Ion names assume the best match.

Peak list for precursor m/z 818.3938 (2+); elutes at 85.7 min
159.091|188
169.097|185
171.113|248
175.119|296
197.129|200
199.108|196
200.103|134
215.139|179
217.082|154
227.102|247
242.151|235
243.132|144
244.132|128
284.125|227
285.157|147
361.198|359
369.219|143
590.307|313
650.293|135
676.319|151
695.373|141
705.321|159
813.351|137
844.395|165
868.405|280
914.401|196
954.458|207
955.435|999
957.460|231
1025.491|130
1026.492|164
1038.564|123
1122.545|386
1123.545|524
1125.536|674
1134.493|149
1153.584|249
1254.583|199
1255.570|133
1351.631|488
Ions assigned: y1 (175.12), y4 (590.31), y6 (868.41), y7 (955.44), y9 (1125.54), y10 (1254.58), y11 (1351.63), y11++ (676.32), b2 (171.11), b3 (285.16), internal PE-CO (199.11), internal PE (227.10), internal PEG (284.13), immonium W (159.09)
Interpretation: GINPEGISYDWTQR - 99%
PTMs: none | Elemental formula: C72H106N20O24 | Theoretical neutral mass: 1634.7689 Da | Precursor error: +2.5 ppm

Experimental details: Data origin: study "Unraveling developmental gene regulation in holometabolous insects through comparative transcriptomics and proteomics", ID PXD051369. The sample is from Bombyx mori. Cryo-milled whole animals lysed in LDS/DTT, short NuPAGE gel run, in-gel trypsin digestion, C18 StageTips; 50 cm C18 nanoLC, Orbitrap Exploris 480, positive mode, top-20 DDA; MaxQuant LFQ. Experimental condition: material: whole animal; time: egg, freshly laid (white); stage: egg. Digestion: trypsin. Mass spectrometer: Orbitrap Exploris 480. Fragmentation method: HCD.